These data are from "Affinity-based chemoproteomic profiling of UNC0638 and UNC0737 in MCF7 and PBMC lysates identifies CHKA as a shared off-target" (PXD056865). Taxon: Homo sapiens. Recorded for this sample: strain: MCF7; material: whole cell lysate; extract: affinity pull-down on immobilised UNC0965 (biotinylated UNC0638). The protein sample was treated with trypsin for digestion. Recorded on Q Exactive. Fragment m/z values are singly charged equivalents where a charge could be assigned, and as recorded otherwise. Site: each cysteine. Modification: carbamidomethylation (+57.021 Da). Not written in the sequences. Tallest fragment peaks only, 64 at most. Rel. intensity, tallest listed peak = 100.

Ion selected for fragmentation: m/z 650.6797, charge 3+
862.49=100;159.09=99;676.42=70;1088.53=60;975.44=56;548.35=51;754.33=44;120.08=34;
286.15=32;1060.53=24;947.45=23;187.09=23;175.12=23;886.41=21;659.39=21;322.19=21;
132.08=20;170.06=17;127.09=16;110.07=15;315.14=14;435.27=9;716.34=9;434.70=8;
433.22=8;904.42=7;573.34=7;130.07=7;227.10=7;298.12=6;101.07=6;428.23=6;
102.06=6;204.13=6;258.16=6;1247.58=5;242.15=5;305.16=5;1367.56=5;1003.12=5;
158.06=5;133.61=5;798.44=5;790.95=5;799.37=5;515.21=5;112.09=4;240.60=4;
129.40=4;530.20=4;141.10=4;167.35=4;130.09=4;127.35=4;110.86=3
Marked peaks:
- 175.12: y1
- 322.19: y2
- 435.27: y3
- 548.35: y4
- 676.42: y5
- 862.49: y6
- 716.34: b6
- 904.42: b8
- 1088.53: b10
- 305.16: y2-17
- 659.39: y5-17
- 799.37: b7-18
- 886.41: b8-18
- 227.10: internal PE
- 242.15: internal QL
- 315.14: internal WQ
- 428.23: internal LWQ
- 101.07: Q immonium
- 102.06: E immonium
- 112.09: R-17 immonium
- 120.08: F immonium
- 159.09: W immonium
Putative peptide: FDRPEATSALWQLLFR
Estimated probability: 0.99
Lower-ranked matches: none in contention
Modifications: none
Chemical formula: C91H136N24O24
Calculated monoisotopic mass: 1949.0159 Da
Precursor mass error: +0.7 ppm
Backbone bonds with an ion: 8 of 15
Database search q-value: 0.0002
Measured neutral mass: 1949.017 Da